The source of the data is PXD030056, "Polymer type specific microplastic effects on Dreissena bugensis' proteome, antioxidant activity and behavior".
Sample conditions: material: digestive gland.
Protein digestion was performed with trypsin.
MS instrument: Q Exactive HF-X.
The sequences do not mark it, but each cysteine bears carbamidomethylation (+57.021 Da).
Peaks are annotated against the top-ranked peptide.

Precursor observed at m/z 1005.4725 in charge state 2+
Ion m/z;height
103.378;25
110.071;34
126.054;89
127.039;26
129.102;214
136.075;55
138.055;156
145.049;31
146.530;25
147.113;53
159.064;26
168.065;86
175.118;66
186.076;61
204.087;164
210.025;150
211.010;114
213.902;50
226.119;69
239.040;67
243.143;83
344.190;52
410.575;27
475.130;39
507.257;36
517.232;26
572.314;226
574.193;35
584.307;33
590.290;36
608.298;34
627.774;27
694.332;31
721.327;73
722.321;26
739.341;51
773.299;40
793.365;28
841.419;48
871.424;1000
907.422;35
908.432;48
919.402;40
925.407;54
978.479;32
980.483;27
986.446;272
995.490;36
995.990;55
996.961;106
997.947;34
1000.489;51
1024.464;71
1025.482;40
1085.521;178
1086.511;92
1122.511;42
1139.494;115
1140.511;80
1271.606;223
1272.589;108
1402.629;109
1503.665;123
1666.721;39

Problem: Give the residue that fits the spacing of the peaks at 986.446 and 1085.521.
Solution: gap=99.075; residue=valine (V); residue mass=99.068

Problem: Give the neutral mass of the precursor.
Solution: 2008.930 Da, found by subtracting 1.00728 from the m/z and multiplying the difference by 2.

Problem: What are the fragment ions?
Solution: 871.424 = y8; 986.446 = y9; 572.314 = y5; 1271.606 = y11; 1085.521 = y10; 1503.665 = y13; 1139.494 = b9; 1402.629 = y12; 996.961 = prec-NH3(2+); 243.143 = b2; 721.327 = b6-H2O; 1024.464 = b8; 226.119 = b2-NH3; 175.118 = y1; 136.075 = Imm-Y; 925.407 = b7; 344.190 = b3; 739.341 = b6; 1122.511 = b9-NH3; 1666.721 = y14; 507.257 = b4; 590.290 = b5-H2O; 907.422 = b7-H2O; 608.298 = b5; 627.774 = y11-NH3(2+); 722.321 = b6-NH3

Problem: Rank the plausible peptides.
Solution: KNTYTMWVDPSDNSPVR, 99%